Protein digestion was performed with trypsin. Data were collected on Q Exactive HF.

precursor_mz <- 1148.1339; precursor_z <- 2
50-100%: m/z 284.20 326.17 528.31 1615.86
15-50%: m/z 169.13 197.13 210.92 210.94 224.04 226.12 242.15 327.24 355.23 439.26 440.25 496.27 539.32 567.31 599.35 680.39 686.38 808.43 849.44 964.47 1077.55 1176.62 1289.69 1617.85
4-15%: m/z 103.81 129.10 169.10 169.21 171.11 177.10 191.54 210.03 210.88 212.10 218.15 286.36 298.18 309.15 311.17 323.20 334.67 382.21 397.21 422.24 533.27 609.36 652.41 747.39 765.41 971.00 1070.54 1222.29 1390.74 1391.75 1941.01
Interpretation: LGIAPVEPQTIVIDYSAPNVAK
Estimated probability: 0.99
Theoretical neutral mass: 2294.2522 Da | Intensity explained: 72% | Bond coverage: 14 of 21 | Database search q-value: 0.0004 | Residues the ladder does not order: L1-G2, P5-E7, P8-Q9, P18-V20, A21-K22
Matched peaks:
| m/z | ion |
|---|---|
| 1615.86 | y(15) |
| 326.17 | int(PVE) |
| 528.31 | y(5) |
| 284.20 | b(3) |
| 197.13 | int(PV) |
| 1077.55 | y(10) |
| 1176.62 | y(11) |
| 169.13 | int(PV-CO) |
| 964.47 | y(9) |
| 539.32 | int(PQTIV) |
| 849.44 | y(8) |
| 599.35 | y(6) |
| 686.38 | y(7) |
| 440.25 | int(PQTI) |
| 808.43 | y(15)++ |
| 226.12 | int(PQ) |
| 355.23 | b(4) |
| 327.24 | a(4) |
| 680.39 | b(7) |
| 1289.69 | y(12) |
| 242.15 | int(GIA) |
| 1941.01 | y(18) |
| 1391.75 | y(13) isotope |
| 382.21 | int(APNV) |
| 212.10 | int(PN) |
| 1390.74 | y(13) |
| 397.21 | int(APVE) |
| 971.00 | y(18)++ |
| 311.17 | int(PNV) |
| 218.15 | y(2) |
| 129.10 | y(1)-H2O |
| 169.10 | int(AP) |
| 171.11 | b(2) |